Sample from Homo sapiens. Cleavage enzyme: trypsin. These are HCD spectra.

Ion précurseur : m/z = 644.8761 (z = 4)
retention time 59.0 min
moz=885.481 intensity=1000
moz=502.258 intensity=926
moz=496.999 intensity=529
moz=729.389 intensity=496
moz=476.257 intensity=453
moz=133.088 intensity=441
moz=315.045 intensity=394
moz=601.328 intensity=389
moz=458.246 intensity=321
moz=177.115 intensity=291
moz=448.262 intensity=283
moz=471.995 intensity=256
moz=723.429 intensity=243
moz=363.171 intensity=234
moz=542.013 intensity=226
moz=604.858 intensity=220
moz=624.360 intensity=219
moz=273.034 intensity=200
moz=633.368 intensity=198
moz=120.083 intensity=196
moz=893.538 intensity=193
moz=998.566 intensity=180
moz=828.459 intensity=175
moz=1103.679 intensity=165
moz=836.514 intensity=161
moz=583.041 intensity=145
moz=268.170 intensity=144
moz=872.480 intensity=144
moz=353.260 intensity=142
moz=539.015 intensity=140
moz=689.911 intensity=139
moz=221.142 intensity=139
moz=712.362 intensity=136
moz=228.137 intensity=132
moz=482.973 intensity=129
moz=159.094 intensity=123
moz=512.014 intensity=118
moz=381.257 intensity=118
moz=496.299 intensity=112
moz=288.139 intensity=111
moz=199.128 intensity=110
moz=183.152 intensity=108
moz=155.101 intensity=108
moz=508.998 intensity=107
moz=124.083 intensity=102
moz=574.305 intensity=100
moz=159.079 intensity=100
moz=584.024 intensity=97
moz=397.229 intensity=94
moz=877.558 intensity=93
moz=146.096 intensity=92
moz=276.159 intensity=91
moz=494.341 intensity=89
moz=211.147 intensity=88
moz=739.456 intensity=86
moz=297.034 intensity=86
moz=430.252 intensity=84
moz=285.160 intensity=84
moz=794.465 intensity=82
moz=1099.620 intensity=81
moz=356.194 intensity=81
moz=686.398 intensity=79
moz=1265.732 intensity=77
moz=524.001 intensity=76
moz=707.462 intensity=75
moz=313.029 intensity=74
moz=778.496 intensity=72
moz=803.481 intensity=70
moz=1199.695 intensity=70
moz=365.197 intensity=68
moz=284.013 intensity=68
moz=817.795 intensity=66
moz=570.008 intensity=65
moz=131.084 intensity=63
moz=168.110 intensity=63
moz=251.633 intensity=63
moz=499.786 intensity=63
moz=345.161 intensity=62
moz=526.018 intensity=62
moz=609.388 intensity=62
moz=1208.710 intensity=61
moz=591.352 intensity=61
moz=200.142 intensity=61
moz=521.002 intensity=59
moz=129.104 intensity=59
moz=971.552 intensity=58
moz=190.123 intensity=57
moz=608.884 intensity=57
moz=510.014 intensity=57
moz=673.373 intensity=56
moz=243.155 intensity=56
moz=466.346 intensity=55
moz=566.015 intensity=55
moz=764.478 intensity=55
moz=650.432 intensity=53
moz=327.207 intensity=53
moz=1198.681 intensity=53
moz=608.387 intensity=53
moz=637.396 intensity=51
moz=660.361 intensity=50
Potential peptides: {"GTFGIPLWVQVLGPLIGVQ[Deamidated]VPKEK": 0.75, "GTFGIPLWVQVLGPLIGVQVPKEK selected as M+1": 0.10, "another sequence or form": 0.15}
From protein: Glutathione S-transferase theta-2 (GSTT2, P0CG29)
Protein positions: 108-131
Neutral mass: 2575.475 Da
Peak identities (best match): 120.08 [imm F] | 129.10 [y1-H2O] | 131.08 [a2] | 159.08 [b2] | 159.09 [imm W] | 268.17 [int(GIP)] | 276.16 [y2] | 288.14 [b3-H2O] | 327.21 [int(VQV)] | 345.16 [b4-H2O] | 363.17 [b4] | 381.26 [int(GIPL)] | 397.23 [int(PLW)] | 448.26 [a5] | 458.25 [b5-H2O] | 476.26 [b5] | 496.30 [int(PLWV)] | 604.86 [y11 2+] | 624.36 [y12-H2O 2+] | 633.37 [y12 2+] | 686.40 [b7] | 689.91 [y13 2+] | 723.43 [int(PLWVQV)] | 739.46 [y14 2+] | 794.47 [y15-H2O 2+] | 803.48 [y15 2+] | 872.48 [b8] | 971.55 [b9] | 1099.62 [b10] | 1198.68 [b11] | 1208.71 [y11] | 1265.73 [y12]